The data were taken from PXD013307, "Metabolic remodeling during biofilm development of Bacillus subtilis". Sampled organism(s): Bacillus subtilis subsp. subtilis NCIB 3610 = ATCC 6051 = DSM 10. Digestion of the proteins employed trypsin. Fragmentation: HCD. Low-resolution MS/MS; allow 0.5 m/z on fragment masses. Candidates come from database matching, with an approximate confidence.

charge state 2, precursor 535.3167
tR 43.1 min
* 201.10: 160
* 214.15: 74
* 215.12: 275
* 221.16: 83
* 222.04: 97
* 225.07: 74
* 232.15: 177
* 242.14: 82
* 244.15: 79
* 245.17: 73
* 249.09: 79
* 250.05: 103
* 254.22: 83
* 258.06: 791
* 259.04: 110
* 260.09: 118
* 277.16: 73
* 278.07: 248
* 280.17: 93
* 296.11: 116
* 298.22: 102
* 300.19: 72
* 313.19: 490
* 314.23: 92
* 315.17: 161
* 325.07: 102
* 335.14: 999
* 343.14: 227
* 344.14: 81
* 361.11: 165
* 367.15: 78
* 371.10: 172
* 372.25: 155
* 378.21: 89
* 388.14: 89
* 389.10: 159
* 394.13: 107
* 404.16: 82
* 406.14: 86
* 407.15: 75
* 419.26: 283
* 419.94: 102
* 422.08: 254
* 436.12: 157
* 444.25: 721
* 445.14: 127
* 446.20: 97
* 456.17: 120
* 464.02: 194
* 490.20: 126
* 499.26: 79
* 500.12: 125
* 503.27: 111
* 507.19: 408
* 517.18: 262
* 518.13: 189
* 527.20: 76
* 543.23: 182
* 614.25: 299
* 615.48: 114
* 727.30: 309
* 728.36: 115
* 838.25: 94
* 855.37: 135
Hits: {"DVQLAVPSLK": "99%"}
Elemental formula: C48H84N12O15
Mass error: +0.9 ppm
Explained intensity: 28%
Bonds covered: 6 of 9
Protein match: Uncharacterized HTH-type transcriptional regulator YvbU (yvbU, O32255)
Protein positions: 263-272
Organism: Bacillus subtilis
Precursor neutral mass: 1068.619 Da
Ion assignments:
- 215.12: b_2
- 242.14: y_2-H2O
- 260.09: y_2
- 315.17: a_3
- 325.07: b_3-H2O
- 343.14: b_3
- 444.25: y_4
- 445.14: y_4 iso1
- 456.17: b_4
- 499.26: a_5
- 527.20: b_5
- 543.23: y_5
- 614.25: y_6
- 727.30: y_7
- 728.36: y_7 iso1
- 855.37: y_8